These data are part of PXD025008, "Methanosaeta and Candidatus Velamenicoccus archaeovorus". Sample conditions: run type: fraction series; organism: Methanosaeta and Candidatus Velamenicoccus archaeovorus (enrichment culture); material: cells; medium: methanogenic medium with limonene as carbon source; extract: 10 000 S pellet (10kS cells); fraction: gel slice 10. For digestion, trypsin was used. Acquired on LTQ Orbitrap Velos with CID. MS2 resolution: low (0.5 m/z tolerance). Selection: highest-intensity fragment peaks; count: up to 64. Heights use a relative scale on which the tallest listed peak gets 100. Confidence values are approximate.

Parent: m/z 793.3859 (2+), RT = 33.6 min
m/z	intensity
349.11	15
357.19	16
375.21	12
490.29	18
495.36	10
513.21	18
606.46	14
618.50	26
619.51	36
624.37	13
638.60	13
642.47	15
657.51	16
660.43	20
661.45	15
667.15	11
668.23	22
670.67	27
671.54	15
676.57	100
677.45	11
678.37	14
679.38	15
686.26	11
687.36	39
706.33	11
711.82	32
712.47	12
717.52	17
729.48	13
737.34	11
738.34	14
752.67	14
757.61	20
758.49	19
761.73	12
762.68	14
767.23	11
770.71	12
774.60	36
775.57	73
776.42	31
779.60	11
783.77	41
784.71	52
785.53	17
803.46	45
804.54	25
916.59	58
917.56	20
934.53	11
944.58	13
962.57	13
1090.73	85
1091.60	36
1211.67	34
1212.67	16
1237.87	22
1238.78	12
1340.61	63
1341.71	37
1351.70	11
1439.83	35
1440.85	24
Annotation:
* 349.11 = b3
* 375.21 = y3
* 490.29 = y4
* 618.50 = y5
* 619.51 = y10²⁺
* 642.47 = a5
* 676.57 = y11²⁺
* 729.48 = y6-NH3
* 784.71 = p-H2O²⁺
* 803.46 = y7
* 804.54 = y7+i
* 916.59 = y8
* 917.56 = y8+i
* 1090.73 = y9
* 1091.60 = y9+i
* 1211.67 = b10
* 1212.67 = b10+i
* 1237.87 = y10
* 1238.78 = y10+i
* 1340.61 = b11
* 1341.71 = b11+i
* 1351.70 = y11
* 1439.83 = b12
* 1440.85 = b12+i
Potential peptides:
#1 YANFC(+71.04)LGQKDEVK (secure)
Modifications: propionamide on C5 | Molecular formula: C70H108N18O22S | Neutral mass: 1584.757 Da